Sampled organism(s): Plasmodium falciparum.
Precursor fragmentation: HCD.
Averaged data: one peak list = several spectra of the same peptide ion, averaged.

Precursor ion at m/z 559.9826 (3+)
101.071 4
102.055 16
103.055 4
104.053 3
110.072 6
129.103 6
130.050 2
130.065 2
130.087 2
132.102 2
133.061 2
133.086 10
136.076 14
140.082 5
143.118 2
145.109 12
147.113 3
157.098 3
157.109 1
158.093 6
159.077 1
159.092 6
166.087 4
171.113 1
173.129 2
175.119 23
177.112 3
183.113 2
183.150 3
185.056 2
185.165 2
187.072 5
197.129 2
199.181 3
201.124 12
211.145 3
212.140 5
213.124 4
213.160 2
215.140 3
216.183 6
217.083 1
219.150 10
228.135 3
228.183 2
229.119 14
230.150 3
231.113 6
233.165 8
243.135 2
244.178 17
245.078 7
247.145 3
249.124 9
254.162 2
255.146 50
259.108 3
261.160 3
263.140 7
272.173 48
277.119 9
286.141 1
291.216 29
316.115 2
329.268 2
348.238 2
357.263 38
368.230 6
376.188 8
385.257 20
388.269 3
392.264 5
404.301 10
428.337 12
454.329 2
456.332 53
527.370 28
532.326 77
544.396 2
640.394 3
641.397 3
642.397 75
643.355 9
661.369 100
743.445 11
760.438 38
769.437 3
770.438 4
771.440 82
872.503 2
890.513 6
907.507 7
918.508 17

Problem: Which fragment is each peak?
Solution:
ion	m/z
y1	175.119
y2	272.173
y3	385.257
y4	532.326
y5	661.369
y6	760.438
y7	907.507
b1	244.178
b2	357.263
b3	456.332
b4	527.370
b5	642.397
b6	771.440
b7	918.508
y1-H2O	157.109
y1-NH3	158.093
y2-H2O	254.162
y2-NH3	255.146
y3-NH3	368.230
y5-H2O	643.355
a1	216.183
a2	329.268
a3	428.337
a6	743.445
a7	890.513
internal VA-CO	143.118
internal AD-CO	159.077
internal VA	171.113
internal LP-CO	183.150
internal LV-CO	185.165
internal AD	187.072
internal VE-CO	201.124
internal LP	211.145
internal LV	213.160
internal DE-CO	217.083
internal FV-CO	219.150
internal VE	229.119
internal FL-CO	233.165
internal DE	245.078
internal FV	247.145
internal EF-CO	249.124
internal EF-H2O	259.108
internal FL	261.160
internal EF	277.119
internal VAD	286.141
internal ADE	316.115
internal EFV	376.188
imm(E)	102.055
whole tag	145.109

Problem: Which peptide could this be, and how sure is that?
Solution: [iTRAQ4plex]-VLVADEFVEFLPR (confidence 99%)

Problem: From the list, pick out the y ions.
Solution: y1, y2, y3, y4, y5, y6 and y7.

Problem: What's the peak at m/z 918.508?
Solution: At m/z 918.508: b7, corresponding to the first 7 residues (VLVADEF), charge 1+.

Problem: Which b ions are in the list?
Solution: b1, b2, b3, b4, b5, b6 and b7.